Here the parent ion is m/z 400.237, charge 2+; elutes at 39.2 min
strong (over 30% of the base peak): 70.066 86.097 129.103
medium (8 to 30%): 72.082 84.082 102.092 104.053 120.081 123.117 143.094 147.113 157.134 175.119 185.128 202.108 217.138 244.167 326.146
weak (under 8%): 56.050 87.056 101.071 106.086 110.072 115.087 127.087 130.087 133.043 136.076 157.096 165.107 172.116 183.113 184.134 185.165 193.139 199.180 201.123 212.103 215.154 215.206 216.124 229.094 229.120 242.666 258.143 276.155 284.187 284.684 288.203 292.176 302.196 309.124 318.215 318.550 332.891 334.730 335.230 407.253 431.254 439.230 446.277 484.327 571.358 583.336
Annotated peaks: 70.066 imm(P) | 72.082 imm(V) | 86.097 imm(L/I) | 175.119 y1 | 201.123 a2 | 229.120 b2 | 242.666 y4++ | 288.203 y2 | 484.327 y4 | 571.358 y5
Peptide: LDSPVLR 85%
Formula: C35H62N10O11
Calculated mass: 798.4600 Da
Explained intensity: 32%
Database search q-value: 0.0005
Observed mass: 798.459 Da
Stretches of unproven order: L1-D2, P4-V5

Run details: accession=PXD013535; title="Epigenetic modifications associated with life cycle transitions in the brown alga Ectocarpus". Taxon: Ectocarpus siliculosus. Recorded for this sample: strain: Ec32; material: histones from isolated nuclei; extract: acid-extracted histones, SDS-PAGE gel band, protease digest. Digestion enzyme: trypsin. Measured on Q Exactive HF-X (HCD).